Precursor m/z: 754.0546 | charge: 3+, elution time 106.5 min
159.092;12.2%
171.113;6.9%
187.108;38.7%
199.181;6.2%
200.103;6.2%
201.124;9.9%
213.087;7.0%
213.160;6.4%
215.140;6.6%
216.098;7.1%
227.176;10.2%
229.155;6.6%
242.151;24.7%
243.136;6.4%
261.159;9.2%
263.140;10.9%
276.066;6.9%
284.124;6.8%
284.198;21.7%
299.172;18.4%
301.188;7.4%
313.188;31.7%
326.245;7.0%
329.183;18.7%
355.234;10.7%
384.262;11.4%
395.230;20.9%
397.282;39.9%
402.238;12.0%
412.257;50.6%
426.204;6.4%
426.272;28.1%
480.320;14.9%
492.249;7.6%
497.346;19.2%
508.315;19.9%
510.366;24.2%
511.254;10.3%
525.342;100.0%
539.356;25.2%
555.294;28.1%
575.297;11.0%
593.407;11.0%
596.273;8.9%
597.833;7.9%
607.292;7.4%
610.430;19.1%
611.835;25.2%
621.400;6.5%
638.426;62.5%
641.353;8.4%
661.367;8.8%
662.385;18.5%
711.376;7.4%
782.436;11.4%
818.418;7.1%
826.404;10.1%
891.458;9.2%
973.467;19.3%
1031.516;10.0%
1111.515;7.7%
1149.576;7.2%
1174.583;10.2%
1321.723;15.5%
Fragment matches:
y2 261.159
y4 511.254
y6 711.376
y7 826.404
y8 973.467
b2 171.113
b8 818.418
b11 1174.583
Top candidate: VAVNHPAEINEIFDSISYNK
Match confidence: probable, 90%
Modified residues: none
Precursor mass error: +11.0 ppm
Explained intensity: 8%
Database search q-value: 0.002
Organism: Nematostella vectensis
Order not shown by the fragments: V1-A2, V3-E8, I9-E11, S15-I16, S17-Y18, N19-K20

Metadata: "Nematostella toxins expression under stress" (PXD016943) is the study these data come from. organism=Nematostella vectensis. Experimental condition: material: whole polyps (3 females pooled); strain: North Carolina population; treatment: control (20 °C, normal conditions). Digestion: trypsin. MS/MS on Q Exactive, fragmentation by HCD.